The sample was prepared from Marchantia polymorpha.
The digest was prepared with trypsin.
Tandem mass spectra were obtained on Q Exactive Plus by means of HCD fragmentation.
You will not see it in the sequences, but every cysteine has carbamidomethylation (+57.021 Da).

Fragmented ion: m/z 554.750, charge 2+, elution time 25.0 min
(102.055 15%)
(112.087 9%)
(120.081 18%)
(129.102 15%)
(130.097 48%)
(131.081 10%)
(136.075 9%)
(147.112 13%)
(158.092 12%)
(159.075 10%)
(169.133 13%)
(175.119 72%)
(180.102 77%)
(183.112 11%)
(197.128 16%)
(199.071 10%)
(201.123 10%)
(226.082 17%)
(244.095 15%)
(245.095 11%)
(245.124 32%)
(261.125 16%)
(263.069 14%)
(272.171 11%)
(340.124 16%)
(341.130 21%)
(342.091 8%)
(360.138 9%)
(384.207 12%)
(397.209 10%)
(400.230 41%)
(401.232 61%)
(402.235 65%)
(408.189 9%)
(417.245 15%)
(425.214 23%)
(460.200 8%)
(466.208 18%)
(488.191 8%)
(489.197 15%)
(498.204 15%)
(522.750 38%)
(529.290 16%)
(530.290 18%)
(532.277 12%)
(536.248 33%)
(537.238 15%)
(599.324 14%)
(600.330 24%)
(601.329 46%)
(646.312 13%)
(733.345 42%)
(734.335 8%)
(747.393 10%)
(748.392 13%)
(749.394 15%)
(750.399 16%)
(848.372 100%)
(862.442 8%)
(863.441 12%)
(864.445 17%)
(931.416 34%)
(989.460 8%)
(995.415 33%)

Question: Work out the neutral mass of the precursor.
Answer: Evaluating 2 × (m/z − 1.00728) gives 1107.485 Da.

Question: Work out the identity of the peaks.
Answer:
ion	m/z
y(1)	175.119
y(3)	417.245
y(4)	532.277
y(5)	646.312
y(6)	733.345
y(7)	848.372
y(8)	995.415
y(8)^2+	498.204
b(2)	261.125
y(1)-NH3	158.092
y(8)-CH4SO	931.416
y(8)-CH4SO^2+	466.208
y(8)-H2O^2+	489.197
b(2)-CH4SO	197.128
precursor-CH4SO^2+	522.750
imm. E	102.055
imm. R-NH3	112.087

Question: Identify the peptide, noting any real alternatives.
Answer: IM[+15.9949]DSNDLER (almost certain, 99%)

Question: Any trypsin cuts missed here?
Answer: It has none.

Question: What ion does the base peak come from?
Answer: Ion y(7) is the peak at m/z 848.372: the last 7 residues (DSNDLER), charge 1+.

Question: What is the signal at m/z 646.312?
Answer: Assignment for m/z 646.312: y(5), i.e. the last 5 residues (NDLER), charge 1+.